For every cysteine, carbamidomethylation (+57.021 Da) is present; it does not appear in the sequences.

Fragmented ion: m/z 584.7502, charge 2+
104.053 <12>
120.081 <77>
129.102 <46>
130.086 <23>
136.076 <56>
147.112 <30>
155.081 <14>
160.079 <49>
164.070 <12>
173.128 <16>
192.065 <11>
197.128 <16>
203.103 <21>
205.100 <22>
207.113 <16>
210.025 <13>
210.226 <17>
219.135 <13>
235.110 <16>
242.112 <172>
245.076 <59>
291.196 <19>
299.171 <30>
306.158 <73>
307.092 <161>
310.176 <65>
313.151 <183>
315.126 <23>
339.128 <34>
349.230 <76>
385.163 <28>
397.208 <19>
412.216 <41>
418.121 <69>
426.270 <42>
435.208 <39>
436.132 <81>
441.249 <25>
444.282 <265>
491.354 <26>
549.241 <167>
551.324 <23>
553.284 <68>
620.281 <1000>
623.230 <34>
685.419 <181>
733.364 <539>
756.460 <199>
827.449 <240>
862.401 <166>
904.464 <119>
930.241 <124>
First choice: [Formyl]-YDEIANEMR (very likely)
Modified residues: formylation on the N-terminus | Molecular formula: C48H73N13O19S | Theoretical neutral mass: 1167.4866 Da | Matched intensity: 51% | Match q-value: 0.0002 | Precursor neutral mass: 1167.486 Da
Interpreted peaks:
306.158 → y2
435.208 → y3
549.241 → y4
620.281 → y5
733.364 → y6
862.401 → y7
192.065 → b1
307.092 → b2
436.132 → b3
418.121 → b3-H2O
164.070 → a1
245.076 → DE internal
299.171 → IAN internal
104.053 → immonium M
136.076 → immonium Y

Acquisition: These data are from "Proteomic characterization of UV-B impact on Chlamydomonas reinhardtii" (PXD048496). The sample was prepared from Chlamydomonas reinhardtii. Recorded for this sample: material: cells, membrane-enriched pellet; treatment: UV-B; time: 16 h; medium: High Salt Medium. The proteins were cleaved with trypsin. Instrument used: Q Exactive HF.